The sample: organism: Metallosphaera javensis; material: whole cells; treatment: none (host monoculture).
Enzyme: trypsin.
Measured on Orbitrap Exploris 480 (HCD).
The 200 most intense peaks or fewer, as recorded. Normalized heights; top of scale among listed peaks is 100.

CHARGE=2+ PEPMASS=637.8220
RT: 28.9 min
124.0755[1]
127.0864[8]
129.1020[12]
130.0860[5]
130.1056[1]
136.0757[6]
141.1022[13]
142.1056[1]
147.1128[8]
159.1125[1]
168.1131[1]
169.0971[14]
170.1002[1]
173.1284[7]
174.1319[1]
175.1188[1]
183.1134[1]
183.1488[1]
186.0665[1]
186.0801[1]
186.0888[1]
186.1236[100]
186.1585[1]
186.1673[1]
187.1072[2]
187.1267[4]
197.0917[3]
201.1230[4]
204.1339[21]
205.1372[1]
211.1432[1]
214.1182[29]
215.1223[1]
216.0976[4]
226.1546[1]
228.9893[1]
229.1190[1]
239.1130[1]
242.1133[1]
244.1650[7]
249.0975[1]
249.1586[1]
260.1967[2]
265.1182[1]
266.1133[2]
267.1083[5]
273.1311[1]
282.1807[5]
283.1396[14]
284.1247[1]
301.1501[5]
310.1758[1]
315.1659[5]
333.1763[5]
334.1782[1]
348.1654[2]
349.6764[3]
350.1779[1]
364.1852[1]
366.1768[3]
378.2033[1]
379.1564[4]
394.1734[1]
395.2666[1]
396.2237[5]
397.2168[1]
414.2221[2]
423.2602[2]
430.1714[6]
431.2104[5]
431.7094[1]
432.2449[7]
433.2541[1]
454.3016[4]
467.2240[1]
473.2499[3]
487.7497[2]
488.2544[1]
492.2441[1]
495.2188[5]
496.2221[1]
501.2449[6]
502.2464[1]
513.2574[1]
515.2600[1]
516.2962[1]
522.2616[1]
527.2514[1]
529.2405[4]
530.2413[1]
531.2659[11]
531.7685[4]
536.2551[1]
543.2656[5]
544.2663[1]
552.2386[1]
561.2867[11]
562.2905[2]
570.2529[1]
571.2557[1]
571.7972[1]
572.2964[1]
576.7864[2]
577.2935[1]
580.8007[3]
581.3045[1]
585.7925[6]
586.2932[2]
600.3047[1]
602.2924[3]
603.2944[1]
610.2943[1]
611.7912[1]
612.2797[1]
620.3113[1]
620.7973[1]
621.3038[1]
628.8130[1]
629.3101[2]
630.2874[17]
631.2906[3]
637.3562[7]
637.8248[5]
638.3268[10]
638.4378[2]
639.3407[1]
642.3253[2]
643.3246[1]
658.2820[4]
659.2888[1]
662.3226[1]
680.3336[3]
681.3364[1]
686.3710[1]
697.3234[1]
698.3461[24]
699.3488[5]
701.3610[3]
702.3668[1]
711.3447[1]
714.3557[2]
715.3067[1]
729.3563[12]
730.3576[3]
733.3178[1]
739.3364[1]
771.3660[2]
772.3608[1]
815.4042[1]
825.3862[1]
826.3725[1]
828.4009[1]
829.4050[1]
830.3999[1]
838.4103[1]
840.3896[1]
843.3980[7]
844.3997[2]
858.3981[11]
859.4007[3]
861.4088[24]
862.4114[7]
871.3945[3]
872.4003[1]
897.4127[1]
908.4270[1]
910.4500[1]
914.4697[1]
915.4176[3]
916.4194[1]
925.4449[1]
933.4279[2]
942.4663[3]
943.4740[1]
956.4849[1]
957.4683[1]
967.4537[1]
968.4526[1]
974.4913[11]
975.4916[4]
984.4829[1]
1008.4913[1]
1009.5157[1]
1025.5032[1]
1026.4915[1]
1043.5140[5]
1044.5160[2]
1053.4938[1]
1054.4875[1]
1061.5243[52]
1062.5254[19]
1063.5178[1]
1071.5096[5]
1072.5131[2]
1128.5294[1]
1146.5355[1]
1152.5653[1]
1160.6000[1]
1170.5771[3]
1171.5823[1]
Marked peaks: y1 +K 147.1128, y2 +G 204.1339, y3 +E 333.1763, y4 +V 432.2449, y5 +E 561.2867, y6 +H 698.3461, y6++ 349.6764, y7 +Y 861.4088, y7++ 431.2104, y8 +L 974.4913, y8++ 487.7497, y9 +S 1061.5243, y9++ 531.2659, y10 +V 1160.6000, y10++ 580.8007, b2 +NV 214.1182, b3 +S 301.1501, b6 +LYH 714.3557, b7 +E 843.3980, b8 +V 942.4663, b9 +E 1071.5096, b9++ 536.2551, b10 +G 1128.5294, y1-H2O 129.1020, y1-NH3 130.0860, y2-NH3 187.1072, y3-H2O 315.1659, y6-H2O 680.3336, y8-H2O 956.4849, y8-NH3 957.4683, y9-H2O 1043.5140, y9-H2O++ 522.2616, y10-H2O++ 571.7972, b2-NH3 197.0917, b3-H2O 283.1396, b3-NH3 284.1247, b4-H2O 396.2237, b6-NH3 697.3234, b7-H2O 825.3862, b7-NH3 826.3725, b8-NH3 925.4449, b9-H2O 1053.4938, b9-NH3 1054.4875, b9-H2O++ 527.2514, a2 186.1236, a7 815.4042, a8 914.4697, precursor-H2O++ 628.8130, precursor-NH3++ 629.3101, precursor++ 637.8248, internal-SL-CO 173.1284, internal-SL-H2O 183.1134, internal-SL 201.1230, internal-EV 229.1190, internal-HE-CO 239.1130, internal-HE-H2O 249.0975, internal-HE 267.1083, internal-HEV-H2O 348.1654, internal-SLY 364.1852, internal-HEV 366.1768, internal-YHE 430.1714, internal-HEVE 495.2188, internal-SLYH 501.2449, internal-YHEV 529.2405, immonium Y 136.0757, y1-H2O 13C 130.1056, internal-SL-CO 13C 174.1319, y2 13C 205.1372, b2 13C 215.1223, y3 13C 334.1782, y6++ 13C 350.1779, y7++ 13C 431.7094, y8++ 13C 488.2544, internal-HEVE 13C 496.2221, internal-SLYH 13C 502.2464, internal-YHEV 13C 530.2413, y9++ 13C 531.7685, y5 13C 562.2905, y10-H2O++ 13C 572.2964, y10++ 13C 581.3045, y6-H2O 13C 681.3364, y6 13C 699.3488, b7 13C 844.3997, y7 13C 862.4114, b8 13C 943.4740, y8 13C 975.4916, y9-H2O 13C 1044.5160, y9 13C 1062.5254, b9 13C 1072.5131
Sequence: NVSLYHEVEGK (prob. 99%)
PTMs: none
Elemental formula: C56H87N15O19
Matched intensity: 69%
Bond coverage: 10 of 10
Observed mass: 1273.629 Da
Termini: one end was not made by the enzyme